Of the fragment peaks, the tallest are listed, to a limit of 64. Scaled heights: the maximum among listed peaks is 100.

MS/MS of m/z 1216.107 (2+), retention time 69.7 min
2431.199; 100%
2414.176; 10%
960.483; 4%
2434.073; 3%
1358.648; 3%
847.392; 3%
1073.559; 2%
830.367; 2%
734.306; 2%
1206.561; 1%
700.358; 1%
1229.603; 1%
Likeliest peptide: AGYANEQLLIESNTNLNNDPIK (strong)
Modified residues: none
Elemental formula: C104H167N29O38
Intensity explained: 89%
Backbone bonds with an ion: 6 of 21
Observed mass: 2430.199 Da
Residues whose order the peaks leave open: A1-Q7, S12-L16, N17-K22
Peak labels:
mz,ion
2431.199,p
960.483,b9
1358.648,y12
847.392,b8
1073.559,b10
830.367,b8-NH3
734.306,b7
700.358,y6
1229.603,y11

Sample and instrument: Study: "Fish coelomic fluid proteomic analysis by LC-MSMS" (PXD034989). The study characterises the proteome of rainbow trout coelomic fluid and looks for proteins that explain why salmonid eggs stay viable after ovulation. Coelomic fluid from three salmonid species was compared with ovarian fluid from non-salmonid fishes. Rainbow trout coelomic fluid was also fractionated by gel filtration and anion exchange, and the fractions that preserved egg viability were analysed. The proteins were cleaved with trypsin. Run on timsTOF Pro.